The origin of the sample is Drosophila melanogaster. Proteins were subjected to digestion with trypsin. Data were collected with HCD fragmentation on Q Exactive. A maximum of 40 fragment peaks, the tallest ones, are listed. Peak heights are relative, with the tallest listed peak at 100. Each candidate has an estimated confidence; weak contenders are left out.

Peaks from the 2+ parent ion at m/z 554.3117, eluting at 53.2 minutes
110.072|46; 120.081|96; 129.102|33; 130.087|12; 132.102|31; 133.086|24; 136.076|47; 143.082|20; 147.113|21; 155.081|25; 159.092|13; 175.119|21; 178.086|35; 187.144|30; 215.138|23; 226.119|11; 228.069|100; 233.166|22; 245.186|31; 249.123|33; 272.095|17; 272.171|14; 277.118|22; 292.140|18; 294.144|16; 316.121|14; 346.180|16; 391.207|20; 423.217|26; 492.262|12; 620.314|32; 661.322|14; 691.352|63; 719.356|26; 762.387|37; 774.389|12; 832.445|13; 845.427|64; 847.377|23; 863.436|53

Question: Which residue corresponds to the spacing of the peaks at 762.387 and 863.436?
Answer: Difference 101.049, in line with threonine (T) (residue mass 101.048).

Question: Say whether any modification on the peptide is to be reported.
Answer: No, there is none to report.

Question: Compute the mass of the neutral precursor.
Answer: Mass (neutral) 1106.609 Da, computed as (m/z − 1.00728) × 2.

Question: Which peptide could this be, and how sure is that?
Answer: GPHVTGAAATLL
Estimated confidence: 99%

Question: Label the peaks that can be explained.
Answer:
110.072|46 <Imm-H>; 120.081|96 <none>; 129.102|33 <none>; 130.087|12 <none>; 132.102|31 <y(1)>; 133.086|24 <none>; 136.076|47 <none>; 143.082|20 <none>; 147.113|21 <none>; 155.081|25 <b(2)>; 159.092|13 <none>; 175.119|21 <none>; 178.086|35 <none>; 187.144|30 <none>; 215.138|23 <none>; 226.119|11 <none>; 228.069|100 <none>; 233.166|22 <none>; 245.186|31 <y(2)>; 249.123|33 <none>; 272.095|17 <none>; 272.171|14 <none>; 277.118|22 <none>; 292.140|18 <b(3)>; 294.144|16 <none>; 316.121|14 <none>; 346.180|16 <b(8)++>; 391.207|20 <b(4)>; 423.217|26 <b(10)-H2O++>; 492.262|12 <none>; 620.314|32 <b(7)>; 661.322|14 <none>; 691.352|63 <b(8)>; 719.356|26 <none>; 762.387|37 <b(9)>; 774.389|12 <none>; 832.445|13 <none>; 845.427|64 <b(10)-H2O>; 847.377|23 <none>; 863.436|53 <b(10)>